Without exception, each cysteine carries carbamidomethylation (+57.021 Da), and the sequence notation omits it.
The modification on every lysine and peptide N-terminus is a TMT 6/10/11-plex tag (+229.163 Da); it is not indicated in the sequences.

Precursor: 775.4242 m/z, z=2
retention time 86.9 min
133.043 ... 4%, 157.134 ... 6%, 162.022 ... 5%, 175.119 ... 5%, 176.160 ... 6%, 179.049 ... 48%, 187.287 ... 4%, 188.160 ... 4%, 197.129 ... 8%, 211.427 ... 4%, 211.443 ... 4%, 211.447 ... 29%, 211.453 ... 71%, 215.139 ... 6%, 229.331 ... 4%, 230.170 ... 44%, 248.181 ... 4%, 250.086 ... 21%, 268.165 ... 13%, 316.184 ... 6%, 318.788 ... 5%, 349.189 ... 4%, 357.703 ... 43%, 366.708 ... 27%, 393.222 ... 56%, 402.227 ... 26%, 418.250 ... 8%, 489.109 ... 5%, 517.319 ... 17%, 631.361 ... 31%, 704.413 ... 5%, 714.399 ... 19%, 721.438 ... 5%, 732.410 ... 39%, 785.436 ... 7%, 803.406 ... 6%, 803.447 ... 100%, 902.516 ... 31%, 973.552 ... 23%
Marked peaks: 179.049 y1+ +C | 250.086 y2+ +A | 418.250 b2+ +ST | 517.319 b3+ +V | 631.361 b4+ +N | 732.410 b5+ +T | 803.447 b6+ +A | 902.516 b7+ +V | 973.552 b8+ +A | 714.399 b5-H2O+ | 785.436 b6-H2O+ | 704.413 a5+ | 197.129 int(LT-H2O) | 215.139 int(LT) | 133.043 C(cam) immonium | 230.170 whole tag
Peptide call: STVNTAVALTLAC
Confidence: firm, 99%
Calculated mass: 1548.8384 Da | Bond coverage: 9 of 12 | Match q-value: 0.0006 | Protein match: Arginase-1 (Arg1, Q61176) | Position in protein: 291-303 | Organism: Mus musculus | Order not shown by the fragments: S1-T2, L9-L11

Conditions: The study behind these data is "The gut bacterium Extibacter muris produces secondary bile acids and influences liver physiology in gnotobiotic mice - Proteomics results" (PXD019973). The sample comes from Mus musculus. Conditions of this sample: material: liver. The digest was prepared with trypsin. Instrument = Q Exactive HF.